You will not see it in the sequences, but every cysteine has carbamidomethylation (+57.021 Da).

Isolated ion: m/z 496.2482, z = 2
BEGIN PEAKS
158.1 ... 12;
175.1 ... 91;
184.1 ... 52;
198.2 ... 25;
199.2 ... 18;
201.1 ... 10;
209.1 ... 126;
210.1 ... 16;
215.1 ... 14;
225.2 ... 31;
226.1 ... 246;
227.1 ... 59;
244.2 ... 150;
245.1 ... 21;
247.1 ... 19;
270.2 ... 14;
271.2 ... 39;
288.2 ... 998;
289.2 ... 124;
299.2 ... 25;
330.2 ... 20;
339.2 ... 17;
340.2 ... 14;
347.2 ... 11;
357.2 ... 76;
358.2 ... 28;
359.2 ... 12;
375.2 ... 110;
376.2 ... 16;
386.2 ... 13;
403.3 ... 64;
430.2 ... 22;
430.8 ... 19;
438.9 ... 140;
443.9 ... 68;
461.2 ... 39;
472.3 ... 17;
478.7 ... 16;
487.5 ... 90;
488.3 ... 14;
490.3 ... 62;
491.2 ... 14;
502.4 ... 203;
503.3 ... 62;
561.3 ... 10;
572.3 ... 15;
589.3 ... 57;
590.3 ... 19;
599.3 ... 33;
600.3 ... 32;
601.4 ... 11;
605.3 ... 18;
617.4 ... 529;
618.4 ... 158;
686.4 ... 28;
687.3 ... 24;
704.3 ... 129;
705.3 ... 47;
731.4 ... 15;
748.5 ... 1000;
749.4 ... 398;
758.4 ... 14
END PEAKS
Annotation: 748.5 y6, 288.2 y2, 617.4 y5, 749.4 y6 M+1, 226.1 b2-H2O, 502.4 y4, 618.4 y5 M+1, 244.2 b2, 438.9 y7++, 704.3 b6, 375.2 b3, 175.1 y1, 487.5 parent-H2O++, 357.2 b3-H2O, 403.3 y3, 490.3 b4, 503.3 y4 M+1, 589.3 b5, 705.3 b6 M+1, 271.2 y2-NH3, 599.3 y5-H2O, 686.4 b6-H2O, 590.3 b5 M+1, 376.2 b3 M+1, 491.2 b4 M+1
Rank 1: DKMDVDIR, probability 0.99
Mods: none; Precursor error: +1.4 ppm; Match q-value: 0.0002; Observed mass: 990.482 Da; Residues the ladder does not order: none

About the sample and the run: Pooled cell aggregates bead-beaten, 30 kDa filter washed, FASP with DTT/iodoacetamide and trypsin; nanoLC C18 30 min gradient, Orbitrap Fusion Lumos positive ESI data-dependent acquisition, label-free. Cleaved with trypsin. MS2 spectra: HCD, acquired on Orbitrap Fusion Lumos. Fragment m/z values are accurate only to about 0.5.